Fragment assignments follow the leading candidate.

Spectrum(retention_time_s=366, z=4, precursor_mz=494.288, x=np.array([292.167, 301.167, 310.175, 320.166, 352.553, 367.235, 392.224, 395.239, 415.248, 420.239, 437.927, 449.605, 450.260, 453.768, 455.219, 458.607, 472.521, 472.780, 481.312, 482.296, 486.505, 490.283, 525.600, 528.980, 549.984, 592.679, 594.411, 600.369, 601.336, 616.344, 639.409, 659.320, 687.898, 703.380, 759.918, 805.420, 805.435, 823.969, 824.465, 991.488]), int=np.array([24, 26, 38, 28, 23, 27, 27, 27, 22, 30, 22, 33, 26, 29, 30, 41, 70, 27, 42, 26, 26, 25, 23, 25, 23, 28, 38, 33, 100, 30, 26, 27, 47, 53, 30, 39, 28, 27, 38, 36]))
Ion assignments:
- 292.167: y2-18
- 301.167: y4^2
- 310.175: y2
- 458.607: b13^3
- 601.336: y4
- 703.380: y12^2
- 759.918: y13^2
- 805.420: y6
- 823.969: y14^2
- 824.465: b15-17^2
- 991.488: y8
Best hit: AQKKLGKKTGEGFYKYK, probability 0.90
Modifications: none; Elemental formula: C92H148N24O24; Backbone bonds with an ion: 7 of 16; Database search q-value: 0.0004; Protein's organism: Mus musculus; Order not fixed by the main ion series: A1-K3, G6-T9, G10-E11, G12-F13, Y14-K15, Y16-K17

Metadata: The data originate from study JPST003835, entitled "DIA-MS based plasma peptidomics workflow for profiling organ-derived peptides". organism=Mus musculus. Protease digestion: not performed. Data were collected on timsTOF HT.